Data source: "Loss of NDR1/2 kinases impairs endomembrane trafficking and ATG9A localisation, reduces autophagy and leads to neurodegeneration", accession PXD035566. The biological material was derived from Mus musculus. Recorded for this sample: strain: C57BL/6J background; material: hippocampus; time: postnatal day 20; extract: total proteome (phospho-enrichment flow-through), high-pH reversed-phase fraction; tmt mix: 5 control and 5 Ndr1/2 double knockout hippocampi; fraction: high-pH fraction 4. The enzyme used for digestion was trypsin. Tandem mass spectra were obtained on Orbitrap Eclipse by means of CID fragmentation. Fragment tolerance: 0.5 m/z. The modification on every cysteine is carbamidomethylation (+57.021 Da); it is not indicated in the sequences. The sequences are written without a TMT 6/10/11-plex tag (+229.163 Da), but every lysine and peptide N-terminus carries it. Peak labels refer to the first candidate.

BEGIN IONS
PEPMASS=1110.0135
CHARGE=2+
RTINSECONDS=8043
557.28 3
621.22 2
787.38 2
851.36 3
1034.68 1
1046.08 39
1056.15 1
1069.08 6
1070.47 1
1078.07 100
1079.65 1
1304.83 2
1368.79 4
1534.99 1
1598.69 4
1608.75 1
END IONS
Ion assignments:
* 1368.79 = y12
* 1598.69 = y14
* 851.36 = b5
* 621.22 = b3
* 1608.75 = b12
Possible peptides:
1. M(+15.99)EDTEPFSAELLSAM(+15.99)MR	30%
2. M(+15.99)EDTEPFSAELLSAMM(+15.99)R	30%